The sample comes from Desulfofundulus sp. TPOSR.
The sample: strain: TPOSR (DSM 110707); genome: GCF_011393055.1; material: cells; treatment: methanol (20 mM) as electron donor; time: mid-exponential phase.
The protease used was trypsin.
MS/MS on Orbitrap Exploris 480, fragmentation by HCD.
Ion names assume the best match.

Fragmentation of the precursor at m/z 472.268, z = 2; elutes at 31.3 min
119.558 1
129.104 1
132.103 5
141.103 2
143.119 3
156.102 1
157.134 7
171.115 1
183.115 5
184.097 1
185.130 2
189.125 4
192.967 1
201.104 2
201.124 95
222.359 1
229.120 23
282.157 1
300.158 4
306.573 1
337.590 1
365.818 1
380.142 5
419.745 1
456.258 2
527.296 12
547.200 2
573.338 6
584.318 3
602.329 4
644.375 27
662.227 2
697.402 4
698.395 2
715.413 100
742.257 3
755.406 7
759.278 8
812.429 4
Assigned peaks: y1 = 132.103, int(LA-CO) = 157.134, y2-H2O = 171.115, int(LA) = 185.130, y2 = 189.125, a2 = 201.124, b2 = 229.120, b3 = 300.158, int(ARLD) = 456.258, b5 = 527.296, y5 = 573.338, y6 = 644.375, y7-H2O = 697.402, y7 = 715.413, b7 = 755.406, b8 = 812.429
Putative peptide: DLAARLDGL [0.99]
Modified residues: none
Calculated mass: 942.5134 Da
Explained intensity: 85%
Bond coverage: 6 of 8
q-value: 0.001
Measured neutral mass: 942.521 Da
Cleavage: one end was not made by the enzyme
Stretches of unproven order: D1-L2, L6-D7